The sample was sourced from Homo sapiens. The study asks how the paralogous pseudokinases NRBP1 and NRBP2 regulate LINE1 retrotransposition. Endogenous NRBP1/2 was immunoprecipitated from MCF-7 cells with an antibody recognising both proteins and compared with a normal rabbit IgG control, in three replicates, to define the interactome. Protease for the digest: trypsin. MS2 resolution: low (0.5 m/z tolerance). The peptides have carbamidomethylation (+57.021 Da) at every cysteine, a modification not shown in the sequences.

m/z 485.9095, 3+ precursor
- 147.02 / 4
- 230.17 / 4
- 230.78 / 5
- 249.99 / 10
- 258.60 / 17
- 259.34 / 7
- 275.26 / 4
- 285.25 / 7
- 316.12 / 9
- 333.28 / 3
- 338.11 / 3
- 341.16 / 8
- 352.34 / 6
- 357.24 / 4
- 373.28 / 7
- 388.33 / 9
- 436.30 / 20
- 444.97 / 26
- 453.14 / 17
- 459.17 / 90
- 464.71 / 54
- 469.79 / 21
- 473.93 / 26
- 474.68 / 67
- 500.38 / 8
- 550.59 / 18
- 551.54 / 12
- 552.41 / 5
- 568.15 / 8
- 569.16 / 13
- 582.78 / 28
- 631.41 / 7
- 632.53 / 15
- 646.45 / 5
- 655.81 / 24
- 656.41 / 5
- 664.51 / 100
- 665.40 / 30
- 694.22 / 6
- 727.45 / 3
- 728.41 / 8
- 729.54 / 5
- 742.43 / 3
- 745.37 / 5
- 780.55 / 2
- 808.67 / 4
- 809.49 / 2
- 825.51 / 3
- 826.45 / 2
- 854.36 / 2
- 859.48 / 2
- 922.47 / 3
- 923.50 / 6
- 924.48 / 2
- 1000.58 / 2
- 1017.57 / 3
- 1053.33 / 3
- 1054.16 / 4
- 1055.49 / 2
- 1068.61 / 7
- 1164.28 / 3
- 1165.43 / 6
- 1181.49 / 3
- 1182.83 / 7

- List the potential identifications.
  1. KYM(ox)EE(me)NDQLKK, probability 85%

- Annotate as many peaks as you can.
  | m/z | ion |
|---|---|
| 147.02 | y1 |
| 275.26 | y2 |
| 388.33 | y3 |
| 258.60 | y4²⁺ |
| 631.41 | y5 |
| 316.12 | y5²⁺ |
| 745.37 | y6 |
| 373.28 | y6²⁺ |
| 444.97 | y7²⁺ |
| 1017.57 | y8 |
| 664.51 | y10²⁺ |
| 568.15 | b4 |
| 825.51 | b6 |
| 1068.61 | b8 |
| 1181.49 | b9 |
| 727.45 | y6-H2O |
| 728.41 | y6-NH3 |
| 500.38 | y8-H2O²⁺ |
| 826.45 | b6 isotope |

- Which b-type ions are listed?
  b4, b6, b8 and b9.